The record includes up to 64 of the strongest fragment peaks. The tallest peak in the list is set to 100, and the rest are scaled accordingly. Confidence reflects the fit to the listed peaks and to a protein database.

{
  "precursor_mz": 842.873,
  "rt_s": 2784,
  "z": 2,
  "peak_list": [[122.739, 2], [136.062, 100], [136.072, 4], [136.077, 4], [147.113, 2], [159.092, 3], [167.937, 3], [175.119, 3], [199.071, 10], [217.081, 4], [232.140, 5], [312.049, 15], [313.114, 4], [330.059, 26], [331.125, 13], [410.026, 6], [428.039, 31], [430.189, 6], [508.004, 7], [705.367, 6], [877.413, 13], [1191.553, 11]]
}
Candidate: DTNVWQGDYQM(ox)VGR
Match confidence: probable
Modifications: oxidation on M11 | Molecular formula: C71H105N21O25S | Bond coverage: 5 of 13 | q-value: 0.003
Peak assignments: 136.077: imm(Y); 159.092: imm(W); 175.119: y1+; 199.071: b2-H2O+; 217.081: b2+; 232.140: y2+; 313.114: b3-H2O+; 331.125: b3+; 430.189: b4+; 705.367: y6-CH4SO+; 877.413: y8-CH4SO+; 1191.553: y10-CH4SO+

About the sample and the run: Sampled organism(s): Klebsiella pneumoniae. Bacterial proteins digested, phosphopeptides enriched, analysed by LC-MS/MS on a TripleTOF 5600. Sample details: extract: phosphopeptide enrichment. The digesting enzyme was trypsin. The instrument was TripleTOF 5600.